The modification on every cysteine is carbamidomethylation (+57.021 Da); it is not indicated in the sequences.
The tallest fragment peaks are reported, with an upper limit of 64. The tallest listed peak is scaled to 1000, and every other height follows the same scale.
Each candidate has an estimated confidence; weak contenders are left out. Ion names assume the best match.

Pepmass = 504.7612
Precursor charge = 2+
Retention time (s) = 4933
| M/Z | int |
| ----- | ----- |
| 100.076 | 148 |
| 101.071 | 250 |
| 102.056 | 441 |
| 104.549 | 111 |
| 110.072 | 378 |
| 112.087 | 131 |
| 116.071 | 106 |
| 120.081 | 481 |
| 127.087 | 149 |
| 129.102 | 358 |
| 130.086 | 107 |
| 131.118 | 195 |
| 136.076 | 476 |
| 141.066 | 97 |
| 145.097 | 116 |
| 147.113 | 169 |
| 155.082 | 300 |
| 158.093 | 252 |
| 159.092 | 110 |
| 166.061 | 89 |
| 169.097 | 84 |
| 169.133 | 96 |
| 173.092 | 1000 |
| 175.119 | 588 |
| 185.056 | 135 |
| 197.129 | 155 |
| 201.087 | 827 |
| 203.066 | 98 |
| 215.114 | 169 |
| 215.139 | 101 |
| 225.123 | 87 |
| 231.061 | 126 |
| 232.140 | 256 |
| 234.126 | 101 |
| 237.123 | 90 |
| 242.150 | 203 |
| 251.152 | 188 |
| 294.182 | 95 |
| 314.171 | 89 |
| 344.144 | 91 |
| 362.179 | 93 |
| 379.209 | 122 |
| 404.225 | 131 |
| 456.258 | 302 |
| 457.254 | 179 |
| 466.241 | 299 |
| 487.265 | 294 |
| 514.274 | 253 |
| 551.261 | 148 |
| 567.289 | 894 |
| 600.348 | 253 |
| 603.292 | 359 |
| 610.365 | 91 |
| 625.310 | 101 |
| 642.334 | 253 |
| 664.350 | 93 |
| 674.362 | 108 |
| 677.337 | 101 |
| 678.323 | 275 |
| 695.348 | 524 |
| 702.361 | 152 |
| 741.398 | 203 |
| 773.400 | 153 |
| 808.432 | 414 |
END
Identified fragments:
  101.071 imm. Q
  102.056 imm. E
  112.087 imm. R-NH3
  120.081 imm. F
  158.093 y1-NH3
  173.092 a2
  175.119 y1
  201.087 b2
  215.114 y2-NH3
  232.140 y2
  242.150 internal LQ
  314.171 b3
  362.179 y3-NH3
  379.209 y3
  466.241 y4
  567.289 y5
  677.337 y6-H2O
  678.323 y6-NH3
  695.348 y6
  808.432 y7
Proposed peptides:
- AELQTSFGR: 0.99
Modified residues: none
Molecular formula: C43H69N13O15
Calculated monoisotopic mass: 1007.5036 Da
Error: +4.2 ppm
Matched intensity: 50%
Backbone bonds with an ion: 7 of 8
Protein match: Transcription termination/antitermination protein NusG (nusG, A0ABR4RGF2)
Location: 29-37

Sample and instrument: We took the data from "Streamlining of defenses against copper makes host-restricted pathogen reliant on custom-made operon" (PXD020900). The sample is from Bordetella bronchiseptica. Conditions of this sample: material: cells; medium: Stainer-Scholte medium. Protein cleavage by trypsin. Data were collected on Q Exactive.